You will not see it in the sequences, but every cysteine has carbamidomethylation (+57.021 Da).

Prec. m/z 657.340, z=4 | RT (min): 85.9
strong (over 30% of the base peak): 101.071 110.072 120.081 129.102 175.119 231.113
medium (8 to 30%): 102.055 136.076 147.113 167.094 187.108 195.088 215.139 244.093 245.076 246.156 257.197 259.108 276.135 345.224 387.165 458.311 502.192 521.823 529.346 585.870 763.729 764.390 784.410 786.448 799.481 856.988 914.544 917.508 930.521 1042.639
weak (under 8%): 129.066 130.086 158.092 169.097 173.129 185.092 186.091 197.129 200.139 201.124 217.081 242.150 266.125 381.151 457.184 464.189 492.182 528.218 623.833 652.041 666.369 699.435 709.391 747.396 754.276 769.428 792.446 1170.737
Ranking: {"(-17.03)-QFQDAGHFDAENIKKKQEALVAR": "99%"}
Modifications: cyclisation to pyroglutamate on the N-terminus | Molecular formula: C116H180N34O36 | Share of listed intensity explained: 65% | Bonds covered: 17 of 22 | Source protein: Spectrin alpha chain, non-erythrocytic 1 (SPTAN1, Q13813) | Location: 743-765 | Taxon: Homo sapiens | Measured neutral mass: 2625.331 Da | Residues the ladder does not order: Q1-F2, A5-G6, A10-E11, N12-I13, Q17-E18
Fragment annotation:
- y1, 175.119
- y2, 246.156
- y3, 345.224
- y4, 458.311
- y5, 529.346
- y7, 786.448
- y8, 914.544
- y9, 1042.639
- y9++, 521.823
- y10, 1170.737
- y10++, 585.870
- y12++, 699.435
- y14++, 799.481
- y15++, 856.988
- y16++, 930.521
- y17+++, 666.369
- y20+++, 747.396
- b2, 259.108
- b3, 387.165
- b4, 502.192
- y1-NH3, 158.092
- y7-NH3, 769.428
- a2, 231.113
- AG internal, 129.066
- GH-CO internal, 167.094
- GH internal, 195.088
- QD internal, 244.093
- KK internal, 257.197
- AGH internal, 266.125
- FQ internal, 276.135
- DAGH internal, 381.151
- GHFD internal, 457.184
- Imm-Q, 101.071
- Imm-E, 102.055
- Imm-H, 110.072
- Imm-F, 120.081

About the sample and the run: Sample from Homo sapiens. Conditions of this sample: material: peripheral blood mononuclear cells; treatment: inflammatory stimulation plus dexamethasone; extract: nuclear proteins; method: Q Exactive LC-MS/MS. Cleavage enzyme: trypsin. The peptide ions were fragmented by HCD.